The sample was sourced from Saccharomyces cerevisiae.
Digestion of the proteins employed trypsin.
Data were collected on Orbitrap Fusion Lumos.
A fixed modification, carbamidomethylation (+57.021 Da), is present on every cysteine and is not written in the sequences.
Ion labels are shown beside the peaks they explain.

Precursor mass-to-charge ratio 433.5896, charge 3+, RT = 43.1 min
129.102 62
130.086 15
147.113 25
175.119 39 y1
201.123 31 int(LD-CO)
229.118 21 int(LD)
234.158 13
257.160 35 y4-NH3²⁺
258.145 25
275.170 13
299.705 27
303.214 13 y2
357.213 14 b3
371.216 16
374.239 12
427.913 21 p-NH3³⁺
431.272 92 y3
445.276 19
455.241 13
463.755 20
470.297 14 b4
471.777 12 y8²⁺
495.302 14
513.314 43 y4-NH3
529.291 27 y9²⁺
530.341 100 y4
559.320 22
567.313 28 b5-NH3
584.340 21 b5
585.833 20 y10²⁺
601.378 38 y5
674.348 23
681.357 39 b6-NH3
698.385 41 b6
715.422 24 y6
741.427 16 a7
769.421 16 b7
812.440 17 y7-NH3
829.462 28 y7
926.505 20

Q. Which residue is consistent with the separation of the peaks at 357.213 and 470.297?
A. Gap of 113.084 observed, consistent with residue mass 113.084 for leucine or isoleucine (L/I).

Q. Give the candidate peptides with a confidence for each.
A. KLDLNNAVQKR
Certainty: 99%

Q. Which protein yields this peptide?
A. Structural maintenance of chromosomes protein 4 (SMC4, Q12267), residues 1239 to 1249.

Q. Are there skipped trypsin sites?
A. 2, namely after K1 and K10.